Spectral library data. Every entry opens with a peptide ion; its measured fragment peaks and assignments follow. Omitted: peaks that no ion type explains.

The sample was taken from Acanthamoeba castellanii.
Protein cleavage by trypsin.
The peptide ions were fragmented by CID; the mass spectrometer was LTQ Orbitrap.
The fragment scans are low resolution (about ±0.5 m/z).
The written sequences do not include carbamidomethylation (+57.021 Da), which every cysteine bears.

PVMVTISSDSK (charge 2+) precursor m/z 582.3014
197.15 152 b2+
328.18 275 b3+
427.25 336 b4+
436.31 125 y4+
484.57 102 y9++
523.12 354 y5+
528.44 197 b5+
573.14 817 prec-H2O++
623.36 144 b6-H2O+
636.46 329 y6+
637.50 87 y6+ isotope
710.48 146 b7-H2O+
737.44 597 y7+
738.48 318 y7+ isotope
815.59 79 b8+
836.56 372 y8+
837.50 133 y8+ isotope
930.61 123 b9+
967.65 1000 y9+
968.49 350 y9+ isotope
Confidence: 99%

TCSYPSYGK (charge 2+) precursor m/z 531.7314
204.10 24 y2+
234.18 25 a2+
262.14 170 b2+
349.16 77 b3+
392.34 217 y7-H2O++
454.28 31 y4+
481.65 162 y8++
494.17 156 b4-H2O+
495.17 30 b4-H2O+ isotope
512.26 68 b4+
522.72 494 prec-H2O++
551.27 318 y5+
552.41 120 y5+ isotope
714.44 207 y6+
715.39 50 y6+ isotope
801.39 1000 y7+
802.47 323 y7+ isotope
Confidence: 99%

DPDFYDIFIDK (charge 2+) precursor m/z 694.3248
262.17 65 y2+
310.19 32 b3-H2O+
328.21 253 b3+
447.33 162 a4+
475.33 188 b4+
476.29 64 b4+ isotope
635.39 143 y5+
636.99 224 y10++
638.32 152 b5+
639.28 45 b5+ isotope
685.37 319 prec-H2O++
750.57 317 y6+
751.48 144 y6+ isotope
753.42 82 b6+
866.52 137 b7+
913.52 1000 y7+
914.58 487 y7+ isotope
1013.57 81 b8+
1014.46 53 b8+ isotope
1060.70 162 y8+
1061.74 95 y8+ isotope
1126.63 152 b9+
1127.63 54 b9+ isotope
1175.67 207 y9+
1176.67 101 y9+ isotope
Confidence: 99%

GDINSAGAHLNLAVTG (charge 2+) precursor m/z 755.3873
329.26 41 y4-H2O+
347.20 46 y4+
618.01 214 b13++
658.71 798 b14-H2O++
667.37 971 b14++
687.46 51 y7+
718.16 1000 b15++ or y15-H2O++
746.26 246 prec-H2O++
824.62 64 y8+
952.77 62 y10+
1050.63 161 b11+
1163.76 261 b12+
1164.72 94 b12+ isotope
1234.86 216 b13+
1235.71 67 b13+ isotope
1333.74 188 b14+
1334.74 96 b14+ isotope
Confidence: 99%

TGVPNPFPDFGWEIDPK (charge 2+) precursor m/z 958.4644
359.36 19 y3+
451.27 21 b5-H2O+
469.29 21 b5+
696.49 34 b7-NH3+
697.44 19 b7-NH3+ isotope
713.49 66 b7+
830.16 1000 y14++
844.59 23 y7+
879.85 111 y15++
925.45 23 b9+
1203.65 243 y10+
1204.69 107 y10+ isotope
1298.63 44 b12-NH3+
1315.54 19 b12+
1447.81 143 y12+
1448.82 72 y12+ isotope
1672.80 115 b15+
1673.82 127 b15+ isotope
Confidence: 99%

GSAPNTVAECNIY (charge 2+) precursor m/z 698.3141
313.32 87 b4+
511.33 142 b6-NH3+
528.48 83 b6+
551.30 62 y4-H2O+
569.30 113 y4+
627.47 1000 b7+
628.49 214 b7+ isotope
680.51 561 b8-H2O+ or y5-H2O+
689.35 403 prec-H2O++
769.45 912 y6+
770.41 329 y6+ isotope
868.46 148 y7+
987.46 115 b10+
1197.77 143 b12-NH3+
1214.69 358 b12+
Confidence: 99%